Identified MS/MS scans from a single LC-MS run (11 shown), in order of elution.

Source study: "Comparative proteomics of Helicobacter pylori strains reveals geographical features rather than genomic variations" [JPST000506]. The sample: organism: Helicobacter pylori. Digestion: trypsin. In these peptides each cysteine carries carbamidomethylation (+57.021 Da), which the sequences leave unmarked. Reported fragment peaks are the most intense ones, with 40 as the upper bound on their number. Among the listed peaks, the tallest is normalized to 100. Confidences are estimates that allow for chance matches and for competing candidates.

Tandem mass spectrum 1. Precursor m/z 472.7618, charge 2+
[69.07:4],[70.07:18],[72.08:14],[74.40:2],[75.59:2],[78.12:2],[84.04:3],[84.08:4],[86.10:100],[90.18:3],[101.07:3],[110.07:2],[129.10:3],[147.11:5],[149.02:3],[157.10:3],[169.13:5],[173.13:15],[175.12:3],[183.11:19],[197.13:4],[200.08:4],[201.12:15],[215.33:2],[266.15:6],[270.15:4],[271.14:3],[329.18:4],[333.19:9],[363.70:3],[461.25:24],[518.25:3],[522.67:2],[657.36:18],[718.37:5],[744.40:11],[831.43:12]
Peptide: ISSPVQSAR
Match confidence: firm
Marked peaks:
[69.07:4] <n/a>,[70.07:18] <immonium P>,[72.08:14] <immonium V>,[74.40:2] <n/a>,[75.59:2] <n/a>,[78.12:2] <n/a>,[84.04:3] <immonium Q-NH3>,[84.08:4] <n/a>,[86.10:100] <immonium L/I>,[90.18:3] <n/a>,[101.07:3] <immonium Q>,[110.07:2] <n/a>,[129.10:3] <n/a>,[147.11:5] <n/a>,[149.02:3] <n/a>,[157.10:3] <n/a>,[169.13:5] <int. PV-CO>,[173.13:15] <a2>,[175.12:3] <y1>,[183.11:19] <b2-H2O>,[197.13:4] <int. PV>,[200.08:4] <n/a>,[201.12:15] <b2>,[215.33:2] <n/a>,[266.15:6] <n/a>,[270.15:4] <b3-H2O>,[271.14:3] <n/a>,[329.18:4] <y6^2>,[333.19:9] <y3>,[363.70:3] <y7-H2O^2>,[461.25:24] <y4>,[518.25:3] <n/a>,[522.67:2] <n/a>,[657.36:18] <y6>,[718.37:5] <n/a>,[744.40:11] <y7>,[831.43:12] <y8>

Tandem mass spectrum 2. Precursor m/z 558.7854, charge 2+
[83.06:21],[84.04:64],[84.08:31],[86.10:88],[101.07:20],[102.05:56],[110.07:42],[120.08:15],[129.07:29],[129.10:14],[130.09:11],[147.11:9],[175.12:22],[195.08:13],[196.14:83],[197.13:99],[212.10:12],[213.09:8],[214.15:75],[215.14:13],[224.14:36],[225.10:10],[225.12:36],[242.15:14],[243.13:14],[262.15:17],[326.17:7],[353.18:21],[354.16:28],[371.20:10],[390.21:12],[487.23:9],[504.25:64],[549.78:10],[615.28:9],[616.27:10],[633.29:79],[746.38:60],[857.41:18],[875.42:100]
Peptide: QIELENQSR
Match confidence: firm
Marked peaks:
[83.06:21] <n/a>,[84.04:64] <immonium E-H2O>,[84.08:31] <n/a>,[86.10:88] <immonium L/I>,[101.07:20] <a1>,[102.05:56] <immonium E>,[110.07:42] <n/a>,[120.08:15] <n/a>,[129.07:29] <n/a>,[129.10:14] <n/a>,[130.09:11] <n/a>,[147.11:9] <n/a>,[175.12:22] <y1>,[195.08:13] <n/a>,[196.14:83] <n/a>,[197.13:99] <n/a>,[212.10:12] <n/a>,[213.09:8] <n/a>,[214.15:75] <a2>,[215.14:13] <int. IE-CO>,[224.14:36] <b2-H2O>,[225.10:10] <n/a>,[225.12:36] <b2-NH3>,[242.15:14] <b2>,[243.13:14] <int. IE>,[262.15:17] <y2>,[326.17:7] <n/a>,[353.18:21] <b3-H2O>,[354.16:28] <b3-NH3>,[371.20:10] <n/a>,[390.21:12] <y3>,[487.23:9] <y4-NH3>,[504.25:64] <y4>,[549.78:10] <precursor-H2O^2>,[615.28:9] <y5-H2O>,[616.27:10] <y5-NH3>,[633.29:79] <y5>,[746.38:60] <y6>,[857.41:18] <y7-H2O>,[875.42:100] <y7>

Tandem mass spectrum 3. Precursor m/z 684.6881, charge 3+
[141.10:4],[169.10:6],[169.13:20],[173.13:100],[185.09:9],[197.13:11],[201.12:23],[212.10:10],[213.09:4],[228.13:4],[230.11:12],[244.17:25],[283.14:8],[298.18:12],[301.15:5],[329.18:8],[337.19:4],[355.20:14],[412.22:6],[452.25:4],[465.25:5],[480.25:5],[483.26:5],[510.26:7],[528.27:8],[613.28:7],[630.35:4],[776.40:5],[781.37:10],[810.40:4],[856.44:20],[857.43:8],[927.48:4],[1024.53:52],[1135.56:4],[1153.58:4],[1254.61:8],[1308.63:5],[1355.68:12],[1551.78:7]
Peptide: TVQTAPVTTEPAPEKEEPK
Match confidence: firm
Marked peaks:
[141.10:4] <int. AP-CO>,[169.10:6] <int. AP>,[169.13:20] <int. PV-CO>,[173.13:100] <a2>,[185.09:9] <n/a>,[197.13:11] <int. PV>,[201.12:23] <b2>,[212.10:10] <int. QT-H2O>,[213.09:4] <n/a>,[228.13:4] <int. VQ>,[230.11:12] <int. QT>,[244.17:25] <y2>,[283.14:8] <int. QTA-H2O>,[298.18:12] <int. PVT>,[301.15:5] <int. QTA>,[329.18:8] <b3>,[337.19:4] <n/a>,[355.20:14] <y3-H2O>,[412.22:6] <b4-H2O>,[452.25:4] <n/a>,[465.25:5] <n/a>,[480.25:5] <n/a>,[483.26:5] <b5-H2O>,[510.26:7] <n/a>,[528.27:8] <int. PVTTE>,[613.28:7] <int. PEKEE>,[630.35:4] <y5>,[776.40:5] <y14^2>,[781.37:10] <n/a>,[810.40:4] <n/a>,[856.44:20] <y7>,[857.43:8] <n/a>,[927.48:4] <y8>,[1024.53:52] <y9>,[1135.56:4] <y10-H2O>,[1153.58:4] <y10>,[1254.61:8] <y11>,[1308.63:5] <n/a>,[1355.68:12] <y12>,[1551.78:7] <y14>

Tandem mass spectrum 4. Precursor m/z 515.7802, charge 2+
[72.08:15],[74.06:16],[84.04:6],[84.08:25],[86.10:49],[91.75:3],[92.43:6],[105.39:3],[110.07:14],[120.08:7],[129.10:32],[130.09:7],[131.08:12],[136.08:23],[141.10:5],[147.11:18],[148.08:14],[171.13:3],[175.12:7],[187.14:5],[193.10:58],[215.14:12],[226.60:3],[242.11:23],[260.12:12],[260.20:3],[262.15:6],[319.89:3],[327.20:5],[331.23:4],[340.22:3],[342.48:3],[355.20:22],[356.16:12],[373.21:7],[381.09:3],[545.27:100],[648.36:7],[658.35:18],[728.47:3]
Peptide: SATLIPGESR
Match confidence: firm
From protein: Endolytic murein transglycosylase (mltG, O25309)
Marked peaks:
[72.08:15] <n/a>,[74.06:16] <immonium T>,[84.04:6] <immonium E-H2O>,[84.08:25] <n/a>,[86.10:49] <immonium L/I>,[91.75:3] <n/a>,[92.43:6] <n/a>,[105.39:3] <n/a>,[110.07:14] <n/a>,[120.08:7] <n/a>,[129.10:32] <n/a>,[130.09:7] <n/a>,[131.08:12] <a2>,[136.08:23] <n/a>,[141.10:5] <n/a>,[147.11:18] <n/a>,[148.08:14] <n/a>,[171.13:3] <n/a>,[175.12:7] <y1>,[187.14:5] <int. TL-CO>,[193.10:58] <n/a>,[215.14:12] <int. TL>,[226.60:3] <n/a>,[242.11:23] <b3-H2O>,[260.12:12] <b3>,[260.20:3] <n/a>,[262.15:6] <y2>,[319.89:3] <n/a>,[327.20:5] <n/a>,[331.23:4] <n/a>,[340.22:3] <n/a>,[342.48:3] <n/a>,[355.20:22] <b4-H2O>,[356.16:12] <n/a>,[373.21:7] <b4>,[381.09:3] <n/a>,[545.27:100] <y5>,[648.36:7] <n/a>,[658.35:18] <y6>,[728.47:3] <n/a>

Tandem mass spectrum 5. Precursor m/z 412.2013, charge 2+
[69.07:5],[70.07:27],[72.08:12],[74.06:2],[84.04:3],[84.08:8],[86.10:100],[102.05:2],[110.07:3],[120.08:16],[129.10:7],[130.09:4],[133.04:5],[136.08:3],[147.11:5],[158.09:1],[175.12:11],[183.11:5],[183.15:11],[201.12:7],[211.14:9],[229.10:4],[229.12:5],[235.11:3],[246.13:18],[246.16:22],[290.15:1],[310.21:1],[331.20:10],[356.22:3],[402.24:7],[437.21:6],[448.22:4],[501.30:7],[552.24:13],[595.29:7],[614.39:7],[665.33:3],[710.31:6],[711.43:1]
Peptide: IDFSDAR
Match confidence: firm
From protein: Translation initiation factor IF-2 (infB, P55972)
Marked peaks:
[69.07:5] <n/a>,[70.07:27] <n/a>,[72.08:12] <n/a>,[74.06:2] <n/a>,[84.04:3] <n/a>,[84.08:8] <n/a>,[86.10:100] <immonium L/I>,[102.05:2] <n/a>,[110.07:3] <n/a>,[120.08:16] <immonium F>,[129.10:7] <n/a>,[130.09:4] <n/a>,[133.04:5] <n/a>,[136.08:3] <n/a>,[147.11:5] <n/a>,[158.09:1] <y1-NH3>,[175.12:11] <y1>,[183.11:5] <n/a>,[183.15:11] <n/a>,[201.12:7] <a2>,[211.14:9] <n/a>,[229.10:4] <n/a>,[229.12:5] <b2>,[235.11:3] <int. FS>,[246.13:18] <n/a>,[246.16:22] <y2>,[290.15:1] <n/a>,[310.21:1] <n/a>,[331.20:10] <n/a>,[356.22:3] <n/a>,[402.24:7] <n/a>,[437.21:6] <n/a>,[448.22:4] <y4>,[501.30:7] <n/a>,[552.24:13] <n/a>,[595.29:7] <y5>,[614.39:7] <n/a>,[665.33:3] <n/a>,[710.31:6] <y6>,[711.43:1] <n/a>
Apparently also in the isolation window: LPLVAPSK (2+), giving y1 147.11, b2 211.14, y3 331.20, y4 402.24, y5 501.30, y6 614.39

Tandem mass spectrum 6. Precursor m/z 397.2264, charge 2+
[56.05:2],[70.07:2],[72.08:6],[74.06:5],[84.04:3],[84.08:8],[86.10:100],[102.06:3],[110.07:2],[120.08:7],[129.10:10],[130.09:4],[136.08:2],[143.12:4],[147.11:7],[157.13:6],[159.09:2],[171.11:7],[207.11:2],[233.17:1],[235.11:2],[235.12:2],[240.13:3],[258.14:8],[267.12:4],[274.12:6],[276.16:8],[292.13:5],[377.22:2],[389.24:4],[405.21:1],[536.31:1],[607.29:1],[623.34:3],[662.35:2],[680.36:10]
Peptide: LGSFIEK
Match confidence: firm
Marked peaks:
[56.05:2] <n/a>,[70.07:2] <n/a>,[72.08:6] <n/a>,[74.06:5] <n/a>,[84.04:3] <immonium E-H2O>,[84.08:8] <immonium K-NH3>,[86.10:100] <immonium L/I>,[102.06:3] <immonium E>,[110.07:2] <n/a>,[120.08:7] <immonium F>,[129.10:10] <y1-H2O>,[130.09:4] <y1-NH3>,[136.08:2] <n/a>,[143.12:4] <a2>,[147.11:7] <y1>,[157.13:6] <n/a>,[159.09:2] <n/a>,[171.11:7] <b2>,[207.11:2] <int. SF-CO>,[233.17:1] <n/a>,[235.11:2] <int. SF>,[235.12:2] <n/a>,[240.13:3] <b3-H2O>,[258.14:8] <b3>,[267.12:4] <n/a>,[274.12:6] <int. GSF-H2O>,[276.16:8] <y2>,[292.13:5] <int. GSF>,[377.22:2] <a4>,[389.24:4] <y3>,[405.21:1] <b4>,[536.31:1] <y4>,[607.29:1] <n/a>,[623.34:3] <y5>,[662.35:2] <y6-H2O>,[680.36:10] <y6>

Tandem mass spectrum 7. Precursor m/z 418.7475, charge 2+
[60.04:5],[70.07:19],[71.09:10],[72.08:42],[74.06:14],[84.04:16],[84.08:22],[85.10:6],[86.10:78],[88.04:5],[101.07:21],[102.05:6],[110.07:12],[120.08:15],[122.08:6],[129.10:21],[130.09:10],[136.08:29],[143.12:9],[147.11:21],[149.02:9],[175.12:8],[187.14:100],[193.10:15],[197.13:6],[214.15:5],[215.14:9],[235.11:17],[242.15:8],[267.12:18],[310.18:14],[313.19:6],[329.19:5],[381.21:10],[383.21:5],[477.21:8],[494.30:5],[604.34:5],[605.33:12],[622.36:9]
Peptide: TIQIAYK
Match confidence: firm
Marked peaks:
[60.04:5] <n/a>,[70.07:19] <n/a>,[71.09:10] <n/a>,[72.08:42] <n/a>,[74.06:14] <a1>,[84.04:16] <immonium Q-NH3>,[84.08:22] <immonium K-NH3>,[85.10:6] <n/a>,[86.10:78] <immonium L/I>,[88.04:5] <n/a>,[101.07:21] <immonium Q>,[102.05:6] <n/a>,[110.07:12] <n/a>,[120.08:15] <n/a>,[122.08:6] <n/a>,[129.10:21] <y1-H2O>,[130.09:10] <y1-NH3>,[136.08:29] <immonium Y>,[143.12:9] <n/a>,[147.11:21] <y1>,[149.02:9] <n/a>,[175.12:8] <n/a>,[187.14:100] <a2>,[193.10:15] <n/a>,[197.13:6] <b2-H2O>,[214.15:5] <int. IQ-CO>,[215.14:9] <b2>,[235.11:17] <int. AY>,[242.15:8] <int. IQ>,[267.12:18] <n/a>,[310.18:14] <y2>,[313.19:6] <int. QIA>,[329.19:5] <n/a>,[381.21:10] <y3>,[383.21:5] <n/a>,[477.21:8] <n/a>,[494.30:5] <y4>,[604.34:5] <n/a>,[605.33:12] <y5-NH3>,[622.36:9] <y5>

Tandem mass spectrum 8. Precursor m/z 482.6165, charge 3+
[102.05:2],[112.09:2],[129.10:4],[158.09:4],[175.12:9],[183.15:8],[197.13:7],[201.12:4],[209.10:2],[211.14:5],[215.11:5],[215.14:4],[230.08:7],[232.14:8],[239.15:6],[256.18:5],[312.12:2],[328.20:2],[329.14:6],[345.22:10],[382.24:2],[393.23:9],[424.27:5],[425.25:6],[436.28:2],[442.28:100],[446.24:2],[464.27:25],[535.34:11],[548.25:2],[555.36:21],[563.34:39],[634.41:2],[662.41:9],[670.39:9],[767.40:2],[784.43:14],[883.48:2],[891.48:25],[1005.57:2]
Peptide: VRHAVVNDLPLGR
Match confidence: firm
From protein: 26 kDa antigen (F7218_02555, Q93SI8)
Marked peaks:
[102.05:2] <n/a>,[112.09:2] <immonium R-NH3>,[129.10:4] <n/a>,[158.09:4] <y1-NH3>,[175.12:9] <y1>,[183.15:8] <int. LP-CO>,[197.13:7] <n/a>,[201.12:4] <n/a>,[209.10:2] <int. HA>,[211.14:5] <int. LP>,[215.11:5] <y2-NH3>,[215.14:4] <n/a>,[230.08:7] <int. ND>,[232.14:8] <y2>,[239.15:6] <b2-NH3>,[256.18:5] <b2>,[312.12:2] <n/a>,[328.20:2] <y3-NH3>,[329.14:6] <int. VND>,[345.22:10] <y3>,[382.24:2] <n/a>,[393.23:9] <b3>,[424.27:5] <y4-H2O>,[425.25:6] <y4-NH3>,[436.28:2] <a4>,[442.28:100] <y4>,[446.24:2] <b8^2>,[464.27:25] <b4>,[535.34:11] <a5>,[548.25:2] <n/a>,[555.36:21] <y5>,[563.34:39] <b5>,[634.41:2] <a6>,[662.41:9] <b6>,[670.39:9] <y6>,[767.40:2] <y7-NH3>,[784.43:14] <y7>,[883.48:2] <n/a>,[891.48:25] <b8>,[1005.57:2] <n/a>

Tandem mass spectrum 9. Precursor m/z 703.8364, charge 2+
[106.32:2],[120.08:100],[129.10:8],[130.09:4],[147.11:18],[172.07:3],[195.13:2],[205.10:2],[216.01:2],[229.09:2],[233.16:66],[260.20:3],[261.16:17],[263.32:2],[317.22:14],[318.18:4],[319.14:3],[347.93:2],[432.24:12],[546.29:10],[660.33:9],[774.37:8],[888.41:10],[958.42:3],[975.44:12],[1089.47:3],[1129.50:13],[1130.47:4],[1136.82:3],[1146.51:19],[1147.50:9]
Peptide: LFGNSNNNNDGLK
Match confidence: firm
From protein: CagA (cagA, H9ZYD7)
Marked peaks:
[106.32:2] <n/a>,[120.08:100] <immonium F>,[129.10:8] <y1-H2O>,[130.09:4] <y1-NH3>,[147.11:18] <y1>,[172.07:3] <int. GN>,[195.13:2] <n/a>,[205.10:2] <int. FG>,[216.01:2] <n/a>,[229.09:2] <int. NN>,[233.16:66] <a2>,[260.20:3] <y2>,[261.16:17] <b2>,[263.32:2] <n/a>,[317.22:14] <y3>,[318.18:4] <b3>,[319.14:3] <int. FGN>,[347.93:2] <n/a>,[432.24:12] <y4>,[546.29:10] <y5>,[660.33:9] <y6>,[774.37:8] <y7>,[888.41:10] <y8>,[958.42:3] <n/a>,[975.44:12] <b9>,[1089.47:3] <n/a>,[1129.50:13] <y11-NH3>,[1130.47:4] <n/a>,[1136.82:3] <n/a>,[1146.51:19] <y11>,[1147.50:9] <n/a>

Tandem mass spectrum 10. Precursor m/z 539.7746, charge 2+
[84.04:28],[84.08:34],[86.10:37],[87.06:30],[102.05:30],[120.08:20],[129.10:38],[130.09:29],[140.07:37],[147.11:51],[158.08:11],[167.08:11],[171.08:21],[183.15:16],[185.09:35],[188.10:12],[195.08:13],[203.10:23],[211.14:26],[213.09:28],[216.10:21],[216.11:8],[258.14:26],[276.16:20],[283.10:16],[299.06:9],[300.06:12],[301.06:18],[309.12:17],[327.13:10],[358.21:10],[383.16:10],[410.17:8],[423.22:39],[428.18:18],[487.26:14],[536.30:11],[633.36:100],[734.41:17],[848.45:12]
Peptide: ETNTPLFEK
Match confidence: firm
Marked peaks:
[84.04:28] <immonium E-H2O>,[84.08:34] <immonium K-NH3>,[86.10:37] <immonium L/I>,[87.06:30] <immonium N>,[102.05:30] <a1>,[120.08:20] <immonium F>,[129.10:38] <y1-H2O>,[130.09:29] <y1-NH3>,[140.07:37] <n/a>,[147.11:51] <y1>,[158.08:11] <n/a>,[167.08:11] <n/a>,[171.08:21] <n/a>,[183.15:16] <int. PL-CO>,[185.09:35] <n/a>,[188.10:12] <int. TN-CO>,[195.08:13] <n/a>,[203.10:23] <a2>,[211.14:26] <int. PL>,[213.09:28] <b2-H2O>,[216.10:21] <int. TN>,[216.11:8] <n/a>,[258.14:26] <y2-H2O>,[276.16:20] <y2>,[283.10:16] <n/a>,[299.06:9] <n/a>,[300.06:12] <n/a>,[301.06:18] <n/a>,[309.12:17] <n/a>,[327.13:10] <b3-H2O>,[358.21:10] <int. PLF>,[383.16:10] <n/a>,[410.17:8] <n/a>,[423.22:39] <y3>,[428.18:18] <b4-H2O>,[487.26:14] <int. PLFE>,[536.30:11] <y4>,[633.36:100] <y5>,[734.41:17] <y6>,[848.45:12] <y7>

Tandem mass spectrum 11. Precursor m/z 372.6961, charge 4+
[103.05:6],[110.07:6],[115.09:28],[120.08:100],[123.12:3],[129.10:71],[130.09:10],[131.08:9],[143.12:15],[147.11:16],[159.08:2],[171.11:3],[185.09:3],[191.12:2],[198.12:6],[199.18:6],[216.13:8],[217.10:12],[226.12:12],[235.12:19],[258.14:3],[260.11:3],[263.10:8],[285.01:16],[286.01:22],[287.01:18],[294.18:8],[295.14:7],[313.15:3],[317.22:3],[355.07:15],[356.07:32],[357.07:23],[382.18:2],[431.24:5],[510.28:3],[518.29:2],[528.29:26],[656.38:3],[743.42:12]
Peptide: FDPQSAVSKPHFK
Match confidence: firm
From protein: Fumarate reductase iron-sulfur subunit (frdB, O06914)
Marked peaks:
[103.05:6] <n/a>,[110.07:6] <immonium H>,[115.09:28] <n/a>,[120.08:100] <immonium F>,[123.12:3] <n/a>,[129.10:71] <y1-H2O>,[130.09:10] <y1-NH3>,[131.08:9] <n/a>,[143.12:15] <n/a>,[147.11:16] <y1>,[159.08:2] <n/a>,[171.11:3] <n/a>,[185.09:3] <n/a>,[191.12:2] <n/a>,[198.12:6] <n/a>,[199.18:6] <n/a>,[216.13:8] <n/a>,[217.10:12] <n/a>,[226.12:12] <n/a>,[235.12:19] <n/a>,[258.14:3] <int. SAV>,[260.11:3] <n/a>,[263.10:8] <b2>,[285.01:16] <n/a>,[286.01:22] <n/a>,[287.01:18] <n/a>,[294.18:8] <y2>,[295.14:7] <int. PQS-H2O>,[313.15:3] <int. PQS>,[317.22:3] <n/a>,[355.07:15] <n/a>,[356.07:32] <n/a>,[357.07:23] <n/a>,[382.18:2] <n/a>,[431.24:5] <y3>,[510.28:3] <y4-H2O>,[518.29:2] <n/a>,[528.29:26] <y4>,[656.38:3] <y5>,[743.42:12] <y6>